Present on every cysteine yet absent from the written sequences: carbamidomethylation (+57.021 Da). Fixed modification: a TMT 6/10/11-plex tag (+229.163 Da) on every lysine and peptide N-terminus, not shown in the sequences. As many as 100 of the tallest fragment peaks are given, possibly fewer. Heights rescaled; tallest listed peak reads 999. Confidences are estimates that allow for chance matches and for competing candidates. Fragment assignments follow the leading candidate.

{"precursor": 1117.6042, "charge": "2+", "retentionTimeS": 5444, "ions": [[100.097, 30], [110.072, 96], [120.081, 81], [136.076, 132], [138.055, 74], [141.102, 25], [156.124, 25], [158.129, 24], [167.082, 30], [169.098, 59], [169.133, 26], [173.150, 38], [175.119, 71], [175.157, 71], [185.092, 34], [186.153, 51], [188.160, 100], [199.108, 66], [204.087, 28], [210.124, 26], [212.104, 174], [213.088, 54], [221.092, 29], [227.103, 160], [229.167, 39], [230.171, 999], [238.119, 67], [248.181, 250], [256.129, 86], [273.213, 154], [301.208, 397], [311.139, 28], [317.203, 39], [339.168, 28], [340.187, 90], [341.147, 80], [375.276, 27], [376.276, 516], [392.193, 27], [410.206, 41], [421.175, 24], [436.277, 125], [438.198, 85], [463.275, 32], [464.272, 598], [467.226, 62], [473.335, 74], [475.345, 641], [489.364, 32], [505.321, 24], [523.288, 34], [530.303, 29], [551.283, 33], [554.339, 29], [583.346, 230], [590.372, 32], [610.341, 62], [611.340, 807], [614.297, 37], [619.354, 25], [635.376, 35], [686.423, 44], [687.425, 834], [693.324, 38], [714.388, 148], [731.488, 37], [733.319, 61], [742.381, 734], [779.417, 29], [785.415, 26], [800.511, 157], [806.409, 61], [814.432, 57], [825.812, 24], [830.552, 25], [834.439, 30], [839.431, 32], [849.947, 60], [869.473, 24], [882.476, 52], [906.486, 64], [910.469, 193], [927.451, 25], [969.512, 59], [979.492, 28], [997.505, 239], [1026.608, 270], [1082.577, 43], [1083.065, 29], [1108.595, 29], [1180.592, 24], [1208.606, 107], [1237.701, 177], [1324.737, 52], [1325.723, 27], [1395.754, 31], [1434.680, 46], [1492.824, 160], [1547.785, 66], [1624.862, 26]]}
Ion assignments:
120.08: F immonium
136.08: Y immonium
141.10: internal PA-CO
167.08: internal SP-H2O
169.10: internal PA
185.09: internal SP
199.11: internal PE-CO
212.10: internal PN
213.09: internal PD
227.10: internal PE
230.17: tag ion
238.12: internal PAS-H2O
256.13: internal PAS
273.21: a1
301.21: b1
311.14: internal YF
340.19: internal PEL
341.15: internal NPE
376.28: y1
436.28: a2
438.20: internal PNPE
464.27: b2
467.23: internal PASPN
475.35: y2
551.28: internal PNPEL
583.35: a3
590.37: y3
611.34: b3
619.35: y9++
687.43: y4
714.39: a4
742.38: b4
800.51: y5
839.43: b5
882.48: a6
910.47: b6
969.51: a7
979.49: b7-H2O
997.51: b7
1026.61: y7
1108.60: p-H2O++
1208.61: b9
1237.70: y9
1324.74: y10
1492.82: y12
1547.79: b12
Rank 1: AYFMPASPNPELPDVK
Confidence: almost certain
Lower-ranked matches: none
Precursor error: +3.6 ppm
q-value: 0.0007
Measured neutral mass: 2233.194 Da
Cleavage: one end was not made by the enzyme
Order taken from the database: P8-N9, P10-E11

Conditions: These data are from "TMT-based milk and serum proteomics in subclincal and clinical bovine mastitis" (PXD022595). The sample under study is from Bos taurus. The sample: material: serum. For digestion, trypsin was used. Instrument = Q Exactive.